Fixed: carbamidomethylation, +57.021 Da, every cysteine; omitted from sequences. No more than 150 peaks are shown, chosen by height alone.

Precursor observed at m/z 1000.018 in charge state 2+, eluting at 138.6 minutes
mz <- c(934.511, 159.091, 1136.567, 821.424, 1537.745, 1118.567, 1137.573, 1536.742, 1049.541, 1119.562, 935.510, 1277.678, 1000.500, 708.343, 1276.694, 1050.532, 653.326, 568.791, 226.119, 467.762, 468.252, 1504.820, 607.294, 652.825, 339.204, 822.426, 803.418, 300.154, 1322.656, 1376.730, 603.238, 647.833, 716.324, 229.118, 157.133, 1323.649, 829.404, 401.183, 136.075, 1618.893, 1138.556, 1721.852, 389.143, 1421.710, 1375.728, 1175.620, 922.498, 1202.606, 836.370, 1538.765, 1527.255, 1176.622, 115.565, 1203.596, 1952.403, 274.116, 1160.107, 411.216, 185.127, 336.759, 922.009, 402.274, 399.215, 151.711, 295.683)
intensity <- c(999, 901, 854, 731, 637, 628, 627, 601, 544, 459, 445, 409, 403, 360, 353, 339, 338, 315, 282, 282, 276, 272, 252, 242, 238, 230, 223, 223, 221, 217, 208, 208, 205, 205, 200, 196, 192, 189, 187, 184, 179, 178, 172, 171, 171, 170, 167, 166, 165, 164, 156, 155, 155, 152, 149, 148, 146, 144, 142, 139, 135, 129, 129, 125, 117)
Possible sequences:
  HNAVNATLIDSWVDIAIF	near certain
Modifications: none; Calculated monoisotopic mass: 1998.0211 Da; Bonds covered: 9 of 17; Source protein: Aminoacyl tRNA synthase complex-interacting multifunctional protein 2 (AIMP2, Q13155); Species: Homo sapiens; Cleavage: one end was not made by the enzyme
Fragment assignments: 157.133 is int IA-CO, 159.091 is imm(W), 185.127 is int IA, 229.118 is int ID, 300.154 is int DIA, 389.143 is int DSW, 401.183 is int WVD, 467.762 is b9(2+), 568.791 is b11(2+), 607.294 is b6, 652.825 is b12-H2O(2+), 653.326 is b12-NH3(2+), 708.343 is b7, 803.418 is b8-H2O, 821.424 is b8, 822.426 is b8 isotope, 934.511 is b9, 935.510 is b9 isotope, 1049.541 is b10, 1118.567 is b11-H2O, 1119.562 is b11-H2O isotope, 1136.567 is b11, 1137.573 is b11 isotope, 1322.656 is b12, 1323.649 is b12 isotope, 1421.710 is b13, 1536.742 is b14, 1537.745 is b14 isotope

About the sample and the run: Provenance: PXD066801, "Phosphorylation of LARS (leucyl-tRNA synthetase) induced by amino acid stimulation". Taxon: Homo sapiens. Conditions of this sample: strain: HEK293T; material: cells; genotype: overexpression of FLAG-tagged LARS; extract: anti-FLAG affinity purification, in-gel digest of LARS band. The proteins underwent trypsin digestion. Spectrometer: Orbitrap Eclipse.